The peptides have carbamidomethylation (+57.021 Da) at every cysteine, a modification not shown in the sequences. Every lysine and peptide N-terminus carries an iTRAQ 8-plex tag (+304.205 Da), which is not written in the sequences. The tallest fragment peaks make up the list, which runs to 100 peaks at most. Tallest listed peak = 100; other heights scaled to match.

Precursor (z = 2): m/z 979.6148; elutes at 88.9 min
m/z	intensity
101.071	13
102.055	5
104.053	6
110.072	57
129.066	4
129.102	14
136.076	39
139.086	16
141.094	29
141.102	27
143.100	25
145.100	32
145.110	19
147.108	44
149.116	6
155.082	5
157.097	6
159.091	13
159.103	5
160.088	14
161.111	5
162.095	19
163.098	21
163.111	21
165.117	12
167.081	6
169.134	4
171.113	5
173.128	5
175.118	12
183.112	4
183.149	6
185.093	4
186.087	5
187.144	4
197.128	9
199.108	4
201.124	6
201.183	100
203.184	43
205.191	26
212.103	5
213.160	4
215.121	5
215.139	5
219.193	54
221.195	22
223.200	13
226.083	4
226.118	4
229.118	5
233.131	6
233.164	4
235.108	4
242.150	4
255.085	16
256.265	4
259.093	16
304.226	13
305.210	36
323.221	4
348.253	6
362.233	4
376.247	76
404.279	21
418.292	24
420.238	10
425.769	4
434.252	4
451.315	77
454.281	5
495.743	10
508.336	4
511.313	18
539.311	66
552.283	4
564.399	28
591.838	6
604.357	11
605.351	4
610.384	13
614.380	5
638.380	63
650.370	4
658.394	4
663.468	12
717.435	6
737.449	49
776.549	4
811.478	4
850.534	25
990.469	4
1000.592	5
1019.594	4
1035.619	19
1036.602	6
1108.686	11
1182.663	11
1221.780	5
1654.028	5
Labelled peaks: 451.32 y1 | 564.40 y2 | 663.47 y3 | 776.55 y4 | 1108.69 y7 | 1221.78 y8 | 376.25 b1 | 539.31 b2 | 638.38 b3 | 737.45 b4 | 850.53 b5 | 1035.62 b7 | 1182.66 b8 | 348.25 a1 | 511.31 a2 | 610.38 a3 | 101.07 Imm-Q | 136.08 Imm-Y | 305.21 tag ion
Best candidate: AYVVLGQFLVLK (prob. 0.99)
PTMs: only the fixed ones; Precursor error: -3.8 ppm; Share of listed intensity explained: 36%; Cleavages seen: 10 of 11; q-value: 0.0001; Protein: Barrier-to-autointegration factor (BANF1, O75531); Protein positions: 42-53; Organism: Homo sapiens; Measured neutral mass: 1957.215 Da; Residues the ladder does not order: G6-Q7

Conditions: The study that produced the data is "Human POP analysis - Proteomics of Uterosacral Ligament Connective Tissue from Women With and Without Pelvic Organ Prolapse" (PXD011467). Sample: Homo sapiens. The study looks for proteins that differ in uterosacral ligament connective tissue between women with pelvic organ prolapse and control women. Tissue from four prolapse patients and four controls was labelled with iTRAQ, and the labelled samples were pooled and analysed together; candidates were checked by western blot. Conditions of this sample: material: uterosacral ligament connective tissue. Proteolysis: trypsin. The spectra were recorded on Q Exactive.